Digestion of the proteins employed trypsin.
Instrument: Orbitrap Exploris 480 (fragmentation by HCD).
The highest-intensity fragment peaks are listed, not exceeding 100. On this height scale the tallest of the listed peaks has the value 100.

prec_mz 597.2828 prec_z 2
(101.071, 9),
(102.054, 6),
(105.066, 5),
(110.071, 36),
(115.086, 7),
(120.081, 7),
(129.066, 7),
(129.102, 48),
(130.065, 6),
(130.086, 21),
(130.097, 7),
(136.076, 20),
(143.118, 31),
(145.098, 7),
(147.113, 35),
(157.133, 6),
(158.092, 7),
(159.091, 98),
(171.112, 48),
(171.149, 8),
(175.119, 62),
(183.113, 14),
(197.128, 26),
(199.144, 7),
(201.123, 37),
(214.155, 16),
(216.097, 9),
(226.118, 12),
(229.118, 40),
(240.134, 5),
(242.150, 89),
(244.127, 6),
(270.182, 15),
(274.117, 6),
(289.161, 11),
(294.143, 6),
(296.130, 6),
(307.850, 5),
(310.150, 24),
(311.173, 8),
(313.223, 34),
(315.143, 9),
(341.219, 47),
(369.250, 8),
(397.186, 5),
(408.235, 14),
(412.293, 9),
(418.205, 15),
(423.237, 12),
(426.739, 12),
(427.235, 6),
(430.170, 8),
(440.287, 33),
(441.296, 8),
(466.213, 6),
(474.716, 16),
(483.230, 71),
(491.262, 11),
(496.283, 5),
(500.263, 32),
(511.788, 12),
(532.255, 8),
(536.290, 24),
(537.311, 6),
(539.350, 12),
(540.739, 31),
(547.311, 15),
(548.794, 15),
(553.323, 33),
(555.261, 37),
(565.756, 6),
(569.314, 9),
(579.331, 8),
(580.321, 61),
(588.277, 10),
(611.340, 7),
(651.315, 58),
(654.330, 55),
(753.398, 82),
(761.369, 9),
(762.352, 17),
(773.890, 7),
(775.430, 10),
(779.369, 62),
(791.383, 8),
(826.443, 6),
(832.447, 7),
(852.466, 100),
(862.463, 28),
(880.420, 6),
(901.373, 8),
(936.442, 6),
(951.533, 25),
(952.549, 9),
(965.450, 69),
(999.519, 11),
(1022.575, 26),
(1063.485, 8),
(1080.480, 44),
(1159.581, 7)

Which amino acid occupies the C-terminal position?
Lysine, K.

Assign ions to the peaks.
Imm-W 159.09
y7++ 483.23
y7 965.45
y6 779.37
y5 651.32
y1-H2O 129.10
y8 1080.48
b2 229.12
a2 201.12
y1 147.11
y8++ 540.74
y4 536.29
y1-NH3 130.09
y6-NH3 762.35
y7-NH3++ 474.72
precursor-H2O++ 588.28
Imm-Q 101.07
y6-H2O 761.37
internal DWQ 430.17
b3-H2O 397.19

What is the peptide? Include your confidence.
LDWQDC(+57.02)TKK
Assignment confidence: 0.99
Probably co-isolated: VAAVVVVHENR, 2+, precursor 596.84. Ions: b2 171.11, y1 175.12, b3 242.15, y2 289.16, b4 341.22, y3 418.21, b5 440.29, y4 555.26, y5 654.33, y6 753.40, y7 852.47, y8 951.53, y9 1022.58